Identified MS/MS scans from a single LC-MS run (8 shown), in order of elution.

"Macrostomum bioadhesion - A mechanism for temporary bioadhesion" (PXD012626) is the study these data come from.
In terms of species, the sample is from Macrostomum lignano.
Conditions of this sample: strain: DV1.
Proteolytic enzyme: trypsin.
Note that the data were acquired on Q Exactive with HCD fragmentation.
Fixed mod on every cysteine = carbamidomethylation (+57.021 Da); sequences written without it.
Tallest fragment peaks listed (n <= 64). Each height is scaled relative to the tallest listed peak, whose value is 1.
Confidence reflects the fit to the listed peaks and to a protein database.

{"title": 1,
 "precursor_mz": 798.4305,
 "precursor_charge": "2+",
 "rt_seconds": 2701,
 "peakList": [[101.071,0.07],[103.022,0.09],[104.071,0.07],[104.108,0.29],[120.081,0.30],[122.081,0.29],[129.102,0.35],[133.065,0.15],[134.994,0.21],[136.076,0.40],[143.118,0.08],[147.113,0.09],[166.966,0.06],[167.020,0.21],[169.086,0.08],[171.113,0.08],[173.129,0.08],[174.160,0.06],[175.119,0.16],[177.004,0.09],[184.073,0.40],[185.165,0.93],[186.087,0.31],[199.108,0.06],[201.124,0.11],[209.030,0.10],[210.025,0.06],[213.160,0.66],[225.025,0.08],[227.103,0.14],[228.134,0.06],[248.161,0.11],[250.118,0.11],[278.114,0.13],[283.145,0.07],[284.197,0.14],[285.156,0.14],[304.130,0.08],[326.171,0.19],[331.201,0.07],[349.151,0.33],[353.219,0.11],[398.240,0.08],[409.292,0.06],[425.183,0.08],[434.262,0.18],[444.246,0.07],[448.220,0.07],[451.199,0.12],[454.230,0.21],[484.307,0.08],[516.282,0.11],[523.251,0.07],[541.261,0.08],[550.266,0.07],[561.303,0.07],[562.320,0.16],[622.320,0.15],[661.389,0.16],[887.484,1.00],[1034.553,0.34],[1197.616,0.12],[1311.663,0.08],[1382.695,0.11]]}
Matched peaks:
immonium Q	101.071
immonium F	120.081
y_1-H2O	129.102
immonium Y	136.076
internal VA-CO	143.118
y_1	147.113
internal VA	171.113
internal VT-CO	173.129
a_2	185.165
internal AN	186.087
internal PE-CO	199.108
internal VT	201.124
b_2	213.160
internal PE	227.103
internal VQ	228.134
y_2	248.161
internal NY-CO	250.118
internal NY	278.114
b_3	284.197
internal VAN	285.156
internal PEV	326.171
internal ANY	349.151
b_4	398.240
internal NYF	425.183
y_4	434.262
y_8(2+)	444.246
internal VANY	448.220
internal PEVQ	454.230
internal PEVQS	541.261
b_5	561.303
y_5	562.320
y_6	661.389
y_8	887.484
y_9	1034.553
y_10	1197.616
y_11	1311.663
y_12	1382.695
Proposed peptide: IVANYFPEVQSVTK picked at isotope +1
Chance of being right: 99%
Formula: C74H115N17O22
Explained intensity: 69%
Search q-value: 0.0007
Protein's organism: Macrostomum lignano
Measured neutral mass: 1594.846 Da (M+1 peak)
Residues whose order the peaks leave open: I1-V2, P7-E8, S11-V12

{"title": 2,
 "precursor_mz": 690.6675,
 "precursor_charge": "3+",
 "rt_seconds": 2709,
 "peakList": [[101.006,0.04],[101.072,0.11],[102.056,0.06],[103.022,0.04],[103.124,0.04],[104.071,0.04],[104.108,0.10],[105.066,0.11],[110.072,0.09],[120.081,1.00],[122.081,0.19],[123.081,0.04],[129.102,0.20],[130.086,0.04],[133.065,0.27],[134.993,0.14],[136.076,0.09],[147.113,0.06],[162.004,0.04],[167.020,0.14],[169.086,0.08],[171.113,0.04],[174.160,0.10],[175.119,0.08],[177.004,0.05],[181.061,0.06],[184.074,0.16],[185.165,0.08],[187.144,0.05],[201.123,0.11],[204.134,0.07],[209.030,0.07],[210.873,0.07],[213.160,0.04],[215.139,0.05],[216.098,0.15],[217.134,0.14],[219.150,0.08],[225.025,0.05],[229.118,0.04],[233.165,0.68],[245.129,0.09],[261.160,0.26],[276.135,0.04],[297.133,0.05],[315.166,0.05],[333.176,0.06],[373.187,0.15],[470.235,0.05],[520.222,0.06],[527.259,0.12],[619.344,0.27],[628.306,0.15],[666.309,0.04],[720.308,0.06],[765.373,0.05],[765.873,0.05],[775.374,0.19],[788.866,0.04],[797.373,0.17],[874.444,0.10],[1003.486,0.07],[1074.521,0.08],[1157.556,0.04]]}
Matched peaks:
immonium Q	101.072
immonium E	102.056
immonium H	110.072
immonium F	120.081
y_1-H2O	129.102
y_1-NH3	130.086
y_1	147.113
internal LS	201.123
y_2	204.134
internal SQ	216.098
internal PF-CO	217.134
internal EV	229.118
a_2	233.165
internal PF	245.129
b_2	261.160
internal FQ	276.135
y_3-H2O	315.166
y_3	333.176
internal QPF	373.187
y_4	470.235
internal PFQM(ox)	520.222
y_5	527.259
y_6	628.306
y_12-H2O(2+)	666.309
internal PFQM(ox)AE	720.308
y_14-CH4SO(2+)	765.373
y_14-CH4SO(2+) M+1	765.873
y_7	775.374
y_14-NH3(2+)	788.866
y_14(2+)	797.373
y_8	874.444
y_9	1003.486
y_10	1074.521
y_11-CH4SO	1157.556
Proposed peptide: FLSQPFQM(ox)AEVFTGHEGK picked at isotope +1
Chance of being right: 90%
Lower-ranked matches: FLSQP(ox)FQMAEVFTGHEGK picked at isotope +1 (5%)
Formula: C94H137N23O28S
Explained intensity: 63%
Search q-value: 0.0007
Measured neutral mass: 2068.981 Da (M+1 peak)
Residues whose order the peaks leave open: F1-L2, S3-Q4, P5-M8

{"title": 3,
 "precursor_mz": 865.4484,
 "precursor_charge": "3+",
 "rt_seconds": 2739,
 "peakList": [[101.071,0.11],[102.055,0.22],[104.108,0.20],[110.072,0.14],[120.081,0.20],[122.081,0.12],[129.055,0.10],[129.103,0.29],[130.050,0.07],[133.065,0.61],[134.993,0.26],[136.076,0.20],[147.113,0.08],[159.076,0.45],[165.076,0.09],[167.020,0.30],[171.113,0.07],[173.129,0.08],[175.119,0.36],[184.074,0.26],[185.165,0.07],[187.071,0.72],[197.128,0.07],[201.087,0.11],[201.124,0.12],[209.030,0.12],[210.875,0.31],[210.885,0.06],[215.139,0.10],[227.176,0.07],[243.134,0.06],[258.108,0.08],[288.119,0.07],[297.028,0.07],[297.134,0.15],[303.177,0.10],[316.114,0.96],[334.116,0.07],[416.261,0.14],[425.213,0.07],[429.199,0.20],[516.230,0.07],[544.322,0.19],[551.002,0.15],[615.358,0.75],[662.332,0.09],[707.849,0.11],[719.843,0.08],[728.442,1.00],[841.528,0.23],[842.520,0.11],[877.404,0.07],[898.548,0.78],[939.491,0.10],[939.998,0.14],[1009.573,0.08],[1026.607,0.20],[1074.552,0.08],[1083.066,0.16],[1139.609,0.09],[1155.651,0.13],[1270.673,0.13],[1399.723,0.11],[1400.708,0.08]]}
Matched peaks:
immonium Q	101.071
immonium E	102.055
immonium H	110.072
a_2	159.076
internal GI	171.113
internal LS-CO	173.129
y_1	175.119
b_2	187.071
internal AE	201.087
internal LS	201.124
internal EL-CO	215.139
internal II	227.176
internal EL	243.134
internal EQ	258.108
a_3	288.119
y_2	303.177
b_3	316.114
y_3	416.261
internal SSLH	425.213
b_4	429.199
b_5	516.230
y_4	544.322
y_5	615.358
b_12(2+)	662.332
b_13(2+)	719.843
y_6	728.442
y_7	841.528
y_8	898.548
y_16(2+)	939.491
y_16(2+) M+1	939.998
y_9-NH3	1009.573
y_9	1026.607
y_19-NH3(2+)	1074.552
y_19(2+)	1083.066
y_20(2+)	1139.609
y_10	1155.651
y_11	1270.673
y_12	1399.723
Proposed peptide: DAELSSLHNKVEDEQGIIAQLQR picked at isotope +1
Chance of being right: 99%
Formula: C109H181N33O40
Explained intensity: 67%
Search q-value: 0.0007
Measured neutral mass: 2593.323 Da (M+1 peak)
Residues whose order the peaks leave open: D1-A2, S6-L7, H8-V11

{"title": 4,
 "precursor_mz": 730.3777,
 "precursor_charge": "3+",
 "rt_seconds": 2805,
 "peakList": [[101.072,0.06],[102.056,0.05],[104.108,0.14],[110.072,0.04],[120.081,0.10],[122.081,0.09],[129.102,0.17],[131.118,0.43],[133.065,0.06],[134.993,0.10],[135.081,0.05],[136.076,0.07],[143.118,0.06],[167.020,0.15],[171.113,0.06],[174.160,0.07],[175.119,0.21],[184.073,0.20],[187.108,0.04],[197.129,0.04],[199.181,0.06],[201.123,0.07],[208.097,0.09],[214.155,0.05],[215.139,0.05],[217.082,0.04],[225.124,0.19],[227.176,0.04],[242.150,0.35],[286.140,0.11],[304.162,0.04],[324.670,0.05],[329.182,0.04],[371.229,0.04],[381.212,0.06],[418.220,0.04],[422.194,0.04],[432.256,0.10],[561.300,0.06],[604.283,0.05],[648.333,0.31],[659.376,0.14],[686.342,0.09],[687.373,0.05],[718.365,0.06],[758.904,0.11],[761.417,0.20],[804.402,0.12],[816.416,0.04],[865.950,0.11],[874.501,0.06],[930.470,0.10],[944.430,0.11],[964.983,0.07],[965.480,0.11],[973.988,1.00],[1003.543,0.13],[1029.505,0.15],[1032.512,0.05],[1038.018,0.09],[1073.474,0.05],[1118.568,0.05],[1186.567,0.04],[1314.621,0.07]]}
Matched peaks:
immonium Q	101.072
immonium E	102.056
y_1	175.119
internal LL-CO	199.181
internal LS	201.123
a_2	214.155
internal SE	217.082
b_2-NH3	225.124
internal LL	227.176
b_2	242.150
y_2	304.162
y_5(2+)	324.670
b_3	329.182
y_6(2+)	381.212
y_3	432.256
y_4	561.300
y_5	648.333
y_12(2+)	758.904
y_6	761.417
y_13(2+)	816.416
y_14(2+)	865.950
y_7	874.501
y_15(2+)	930.470
y_16-H2O(2+)	964.983
y_16-NH3(2+)	965.480
y_16(2+)	973.988
y_8	1003.543
y_17-NH3(2+)	1029.505
y_17(2+)	1038.018
y_9	1118.568
b_11	1314.621
Proposed peptide: LQSEVDRLEDELLSEKER picked at isotope +1
Chance of being right: 99%
Formula: C91H154N26O36
Explained intensity: 58%
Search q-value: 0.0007
Measured neutral mass: 2188.111 Da (M+1 peak)
Residues whose order the peaks leave open: R7-E9

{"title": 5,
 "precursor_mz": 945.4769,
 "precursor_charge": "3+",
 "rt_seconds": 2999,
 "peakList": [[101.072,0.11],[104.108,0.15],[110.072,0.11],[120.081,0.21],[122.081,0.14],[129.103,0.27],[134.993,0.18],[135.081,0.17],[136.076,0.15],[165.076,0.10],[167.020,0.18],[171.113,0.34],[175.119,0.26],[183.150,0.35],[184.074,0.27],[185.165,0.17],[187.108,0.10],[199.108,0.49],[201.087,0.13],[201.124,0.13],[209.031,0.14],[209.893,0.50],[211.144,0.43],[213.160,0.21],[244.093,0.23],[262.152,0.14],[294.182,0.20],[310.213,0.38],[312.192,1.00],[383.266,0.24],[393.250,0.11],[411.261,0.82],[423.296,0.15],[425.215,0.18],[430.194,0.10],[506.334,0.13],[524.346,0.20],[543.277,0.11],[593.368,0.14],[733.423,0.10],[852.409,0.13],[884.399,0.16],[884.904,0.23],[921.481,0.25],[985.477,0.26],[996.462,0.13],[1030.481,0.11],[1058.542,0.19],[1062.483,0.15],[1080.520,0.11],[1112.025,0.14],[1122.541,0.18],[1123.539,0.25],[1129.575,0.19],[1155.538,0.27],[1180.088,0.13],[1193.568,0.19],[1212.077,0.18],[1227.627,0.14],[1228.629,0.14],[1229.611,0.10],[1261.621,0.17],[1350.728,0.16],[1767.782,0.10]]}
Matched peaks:
immonium Q	101.072
immonium H	110.072
immonium Y	136.076
a_2	171.113
y_1	175.119
internal PI-CO	183.150
internal IV-CO	185.165
internal SV	187.108
b_2	199.108
internal LS	201.124
internal PI	211.144
internal IV	213.160
internal DQ	244.093
y_2	262.152
b_3-H2O	294.182
internal PIV	310.213
b_3	312.192
a_4	383.266
b_4-H2O	393.250
b_4	411.261
internal PIVL	423.296
y_3	425.215
internal SVDQ	430.194
b_5-H2O	506.334
b_5	524.346
b_6-H2O	593.368
y_16-CH4SO(2+)	852.409
y_16(2+)	884.399
y_16(2+) M+1	884.904
y_8-CH4SO	921.481
y_8	985.477
y_18-NH3(2+)	996.462
y_19-CH4SO(2+)	1030.481
y_9-CH4SO	1058.542
y_19(2+)	1062.483
y_20(2+)	1112.025
y_9	1122.541
y_21-CH4SO(2+)	1123.539
y_10-CH4SO	1129.575
y_21(2+)	1155.538
y_22-CH4SO(2+)	1180.088
y_10	1193.568
y_22(2+)	1212.077
y_23-CH4SO(2+)	1229.611
y_23(2+)	1261.621
y_16	1767.782
Proposed peptide: TPIVLSVDQIGEDSSVAHSVQM(ox)VYSR picked at isotope +1
Chance of being right: 99%
Formula: C121H197N33O43S
Explained intensity: 77%
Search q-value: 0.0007
Measured neutral mass: 2833.409 Da (M+1 peak)
Residues whose order the peaks leave open: T1-P2, D8-I10, G11-V16, S19-V23

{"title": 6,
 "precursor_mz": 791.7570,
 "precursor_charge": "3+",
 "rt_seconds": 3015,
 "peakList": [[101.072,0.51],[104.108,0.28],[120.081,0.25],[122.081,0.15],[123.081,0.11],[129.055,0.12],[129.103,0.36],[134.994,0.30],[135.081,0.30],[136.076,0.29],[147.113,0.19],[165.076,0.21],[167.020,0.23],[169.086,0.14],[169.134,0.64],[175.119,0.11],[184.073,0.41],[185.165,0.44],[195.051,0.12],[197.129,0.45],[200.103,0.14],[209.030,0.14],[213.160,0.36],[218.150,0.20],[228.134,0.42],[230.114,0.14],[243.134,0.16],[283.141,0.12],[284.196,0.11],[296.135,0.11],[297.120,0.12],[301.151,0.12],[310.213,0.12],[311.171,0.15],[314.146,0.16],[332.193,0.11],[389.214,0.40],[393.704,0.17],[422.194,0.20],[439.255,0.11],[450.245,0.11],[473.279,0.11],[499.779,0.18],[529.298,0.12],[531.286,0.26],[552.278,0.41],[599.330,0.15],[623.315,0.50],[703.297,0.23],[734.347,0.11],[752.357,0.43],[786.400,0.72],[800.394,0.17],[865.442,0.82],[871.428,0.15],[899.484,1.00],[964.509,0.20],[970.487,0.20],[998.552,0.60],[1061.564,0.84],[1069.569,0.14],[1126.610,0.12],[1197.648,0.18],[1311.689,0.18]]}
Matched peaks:
immonium Q	101.072
y_1-H2O	129.103
immonium Y	136.076
y_1	147.113
internal PV-CO	169.134
internal IV-CO	185.165
internal PV	197.129
internal QA	200.103
internal IV	213.160
y_2	218.150
internal VQ	228.134
internal LE	243.134
internal ANP	283.141
internal PVL	310.213
internal NPV	311.171
internal QAN	314.146
y_3	332.193
y_4	389.214
b_7(2+)	393.704
internal PVLE	439.255
b_8(2+)	450.245
b_9(2+)	499.779
b_5	529.298
y_10(2+)	531.286
y_5	552.278
b_11(2+)	599.330
y_6	623.315
y_7-H2O	734.347
y_7	752.357
b_7	786.400
y_8	865.442
b_8	899.484
y_9	964.509
b_9	998.552
y_10	1061.564
b_10	1126.610
b_11	1197.648
b_12	1311.689
Proposed peptide: KGTLEEQIVQANPVLEAYGNAK picked at isotope +1
Chance of being right: 99%
Formula: C104H170N28O35
Explained intensity: 73%
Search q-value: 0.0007
Measured neutral mass: 2372.249 Da (M+1 peak)
Residues whose order the peaks leave open: K1-E5, E6-Q7

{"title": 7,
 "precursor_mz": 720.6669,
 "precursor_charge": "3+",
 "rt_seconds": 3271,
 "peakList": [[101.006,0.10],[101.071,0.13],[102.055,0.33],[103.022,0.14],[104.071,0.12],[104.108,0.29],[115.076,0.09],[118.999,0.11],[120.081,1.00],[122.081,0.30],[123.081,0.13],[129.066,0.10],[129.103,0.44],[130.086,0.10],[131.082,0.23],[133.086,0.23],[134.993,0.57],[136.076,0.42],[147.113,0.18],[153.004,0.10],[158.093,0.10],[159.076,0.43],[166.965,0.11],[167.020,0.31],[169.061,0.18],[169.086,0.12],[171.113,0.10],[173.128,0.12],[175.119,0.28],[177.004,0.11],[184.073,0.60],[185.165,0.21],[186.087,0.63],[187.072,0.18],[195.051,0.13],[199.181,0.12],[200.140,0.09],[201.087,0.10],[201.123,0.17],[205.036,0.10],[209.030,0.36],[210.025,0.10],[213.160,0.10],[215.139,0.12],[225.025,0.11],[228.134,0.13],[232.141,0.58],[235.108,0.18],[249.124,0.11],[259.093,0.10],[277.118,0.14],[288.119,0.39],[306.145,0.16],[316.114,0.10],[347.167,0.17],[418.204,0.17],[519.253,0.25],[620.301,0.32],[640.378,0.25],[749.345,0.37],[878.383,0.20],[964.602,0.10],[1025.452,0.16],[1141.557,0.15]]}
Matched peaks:
immonium E	102.055
immonium F	120.081
a_2	131.082
y_1-NH3	158.093
b_2	159.076
y_1	175.119
y_2	232.141
b_3	288.119
internal SFA	306.145
internal GEE	316.114
y_3	347.167
y_4	418.204
y_5	519.253
y_6	620.301
y_7	749.345
y_8	878.383
y_9	1025.452
Proposed peptide: SAEISFALGEEFEETTADGR picked at isotope +1
Chance of being right: 99%
Formula: C92H139N23O37
Explained intensity: 37%
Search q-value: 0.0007
Measured neutral mass: 2158.979 Da (M+1 peak)
Residues whose order the peaks leave open: S1-A2, I4-E11

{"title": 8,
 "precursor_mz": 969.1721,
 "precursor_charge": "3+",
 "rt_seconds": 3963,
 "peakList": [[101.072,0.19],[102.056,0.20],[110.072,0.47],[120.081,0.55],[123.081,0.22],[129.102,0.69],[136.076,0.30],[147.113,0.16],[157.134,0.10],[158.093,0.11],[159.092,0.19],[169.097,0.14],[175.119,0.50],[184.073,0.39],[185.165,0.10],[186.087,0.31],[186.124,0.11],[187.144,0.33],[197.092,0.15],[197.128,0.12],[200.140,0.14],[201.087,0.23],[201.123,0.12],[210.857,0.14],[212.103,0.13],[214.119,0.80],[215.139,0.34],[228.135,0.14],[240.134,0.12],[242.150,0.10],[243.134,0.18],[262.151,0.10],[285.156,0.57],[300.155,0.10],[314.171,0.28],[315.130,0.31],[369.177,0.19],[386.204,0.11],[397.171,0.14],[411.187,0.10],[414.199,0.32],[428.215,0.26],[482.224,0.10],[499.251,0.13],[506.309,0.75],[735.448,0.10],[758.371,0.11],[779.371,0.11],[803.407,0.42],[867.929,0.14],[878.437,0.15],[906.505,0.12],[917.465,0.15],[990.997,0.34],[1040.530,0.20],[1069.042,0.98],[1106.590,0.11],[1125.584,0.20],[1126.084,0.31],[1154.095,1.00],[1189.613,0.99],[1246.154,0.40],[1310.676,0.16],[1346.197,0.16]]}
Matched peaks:
immonium E	102.056
immonium F	120.081
y_1-NH3	158.093
y_1	175.119
internal NA	186.087
a_2	186.124
internal TL-CO	187.144
b_2-NH3	197.092
internal TL-H2O	197.128
internal AE	201.087
b_2	214.119
internal TL	215.139
internal GLG	228.135
internal LAG	242.150
internal EL	243.134
b_3	285.156
internal LAD	300.155
internal AEL	314.171
internal NAE	315.130
a_4	386.204
b_4-NH3	397.171
b_4	414.199
internal NAEL	428.215
y_4	506.309
y_14(2+)	803.407
y_15(2+)	867.929
y_8	906.505
y_16(2+)	917.465
y_17(2+)	990.997
y_18(2+)	1040.530
y_19(2+)	1069.042
y_10	1106.590
y_20(2+)	1125.584
y_20(2+) M+1	1126.084
y_21(2+)	1154.095
y_22(2+)	1189.613
y_23(2+)	1246.154
y_24(2+)	1310.676
y_25(2+)	1346.197
Proposed peptide: VNAELAGLGVFVEPMRDAETLADFLAR picked at isotope +1
Chance of being right: 99%
Formula: C129H206N34O40S
Explained intensity: 73%
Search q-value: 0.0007
Measured neutral mass: 2904.494 Da (M+1 peak)
Residues whose order the peaks leave open: V1-N2, P14-D17, A18-E19, T20-D23, F24-A26